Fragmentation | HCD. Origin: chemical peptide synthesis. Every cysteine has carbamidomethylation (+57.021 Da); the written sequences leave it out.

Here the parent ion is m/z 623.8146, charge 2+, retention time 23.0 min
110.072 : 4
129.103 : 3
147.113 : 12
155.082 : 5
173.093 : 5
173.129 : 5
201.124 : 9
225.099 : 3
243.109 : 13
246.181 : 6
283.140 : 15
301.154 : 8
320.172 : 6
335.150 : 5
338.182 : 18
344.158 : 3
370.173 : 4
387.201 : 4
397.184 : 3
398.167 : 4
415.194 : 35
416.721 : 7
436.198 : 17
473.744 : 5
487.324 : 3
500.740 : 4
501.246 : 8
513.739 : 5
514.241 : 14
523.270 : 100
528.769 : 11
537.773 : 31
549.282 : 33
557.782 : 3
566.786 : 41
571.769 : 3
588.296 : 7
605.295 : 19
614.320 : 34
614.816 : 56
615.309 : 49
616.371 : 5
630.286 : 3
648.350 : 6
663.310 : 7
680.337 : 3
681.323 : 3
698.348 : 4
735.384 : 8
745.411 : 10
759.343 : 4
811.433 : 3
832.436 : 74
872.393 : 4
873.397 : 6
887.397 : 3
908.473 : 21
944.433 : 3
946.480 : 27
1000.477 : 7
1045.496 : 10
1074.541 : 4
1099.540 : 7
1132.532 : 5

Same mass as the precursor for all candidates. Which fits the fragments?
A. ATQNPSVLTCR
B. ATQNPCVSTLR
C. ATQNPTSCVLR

A.

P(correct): 99%
Identified fragments: y2 +CR at 335.15, y3 +T at 436.20, y4 +L at 549.28, y5 +V at 648.35, y6 +S at 735.38, y7 +P at 832.44, y7²⁺ at 416.72, y8 +N at 946.48, y8²⁺ at 473.74, y9 +Q at 1074.54, y9²⁺ at 537.77, y10²⁺ +T at 588.30, b2 +AT at 173.09, b3 +Q at 301.15, b4 +N at 415.19, b7 +PSV at 698.35, b8 +L at 811.43, y9-H2O²⁺ at 528.77, b2-H2O at 155.08, b3-H2O at 283.14, b4-H2O at 397.18, b4-NH3 at 398.17, b7-H2O at 680.34, b7-NH3 at 681.32, a4 at 387.20, parent-H2O²⁺ at 614.82, internal-QN at 243.11, internal-TQN at 344.16